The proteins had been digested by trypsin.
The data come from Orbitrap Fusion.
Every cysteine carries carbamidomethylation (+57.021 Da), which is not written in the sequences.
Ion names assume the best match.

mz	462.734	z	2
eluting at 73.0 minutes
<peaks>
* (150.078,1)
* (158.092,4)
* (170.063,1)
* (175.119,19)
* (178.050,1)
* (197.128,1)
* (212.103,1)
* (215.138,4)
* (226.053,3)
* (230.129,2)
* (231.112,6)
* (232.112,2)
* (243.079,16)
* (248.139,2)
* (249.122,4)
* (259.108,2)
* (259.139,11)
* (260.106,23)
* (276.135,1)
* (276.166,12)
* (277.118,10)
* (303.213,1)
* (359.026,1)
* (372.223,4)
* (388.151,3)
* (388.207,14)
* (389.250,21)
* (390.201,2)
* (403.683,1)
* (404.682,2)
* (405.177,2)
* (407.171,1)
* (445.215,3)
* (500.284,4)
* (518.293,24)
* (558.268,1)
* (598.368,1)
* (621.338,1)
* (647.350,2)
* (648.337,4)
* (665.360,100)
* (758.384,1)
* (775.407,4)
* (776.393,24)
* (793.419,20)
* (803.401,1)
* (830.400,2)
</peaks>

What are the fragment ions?
175.119: y1
276.166: y2
389.250: y3
518.293: y4
665.360: y5
793.419: y6
260.106: b2
407.171: b3
158.092: y1-17
259.139: y2-17
372.223: y3-17
500.284: y4-18
647.350: y5-18
648.337: y5-17
775.407: y6-18
776.393: y6-17
388.207: y6-18^2
243.079: b2-17
232.112: a2
197.128: int. IT-18
215.138: int. IT
248.139: int. QF-28
249.122: int. FE-28
259.108: int. FE-18
276.135: int. QF
277.118: int. FE
390.201: int. FEI
405.177: int. QFE

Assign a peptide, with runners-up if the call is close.
MQFEITR (99%)

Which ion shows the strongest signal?
The peak at m/z 665.360 is the ion y5, which here means the last 5 residues (FEITR), charge 1+.

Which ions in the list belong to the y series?
y1, y2, y3, y4, y5 and y6.

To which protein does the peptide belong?
Spermidine/putrescine import ATP-binding protein PotA (potA, Q5LMU0, Ruegeria pomeroyi), residues 186 to 192.

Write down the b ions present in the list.
b2 and b3.